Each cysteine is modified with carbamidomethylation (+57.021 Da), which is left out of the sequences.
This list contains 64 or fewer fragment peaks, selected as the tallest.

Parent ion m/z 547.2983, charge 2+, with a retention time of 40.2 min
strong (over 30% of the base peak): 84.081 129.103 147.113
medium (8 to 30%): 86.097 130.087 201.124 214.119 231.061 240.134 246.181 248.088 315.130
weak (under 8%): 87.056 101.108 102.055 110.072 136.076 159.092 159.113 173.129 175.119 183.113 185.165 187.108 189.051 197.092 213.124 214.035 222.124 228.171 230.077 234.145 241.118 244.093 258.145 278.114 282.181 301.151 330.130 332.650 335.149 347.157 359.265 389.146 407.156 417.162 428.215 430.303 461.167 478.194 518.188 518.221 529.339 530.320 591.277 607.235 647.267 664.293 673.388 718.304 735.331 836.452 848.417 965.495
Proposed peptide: KEYNEALVK [99%]
Calculated mass: 1092.5815 Da; Mass error: +0.5 ppm; Bond coverage: 7 of 8; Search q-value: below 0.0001; Precursor neutral mass: 1092.582 Da; Residues whose order the peaks leave open: N4-E5
Labelled peaks:
ion	m/z
y1 +K	147.113
y2 +V	246.181
y3 +L	359.265
y4 +A	430.303
y6 +NE	673.388
y7 +Y	836.452
y8 +E	965.495
b2 +KE	258.145
b5 +YNE	664.293
b5(2+)	332.650
b6 +A	735.331
b7 +L	848.417
y1-H2O	129.103
y1-NH3	130.087
y2-H2O	228.171
b2-H2O	240.134
b2-NH3	241.118
b4-NH3	518.221
b5-NH3	647.267
b6-NH3	718.304
a1	101.108
int. NEA	315.130
int. EYN-H2O	389.146
int. EYN	407.156
int. NEAL	428.215
int. YNEA	478.194
immonium K-NH3	84.081
immonium L/I	86.097
immonium N	87.056
immonium E	102.055
immonium Y	136.076

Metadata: This sample is of Staphylococcus aureus origin. The study asks how a phage-resistant clinical Staphylococcus aureus strain of sequence type 239 responds to infection with a Herelleviridae phage. Exponential cultures were either infected with phage vB_SauM-515A1 at MOI 10 or left uninfected for 30 min, in three biological replicates, and analysed by proteomics alongside transcriptomics. enzyme=trypsin. MS used: Q Exactive HF.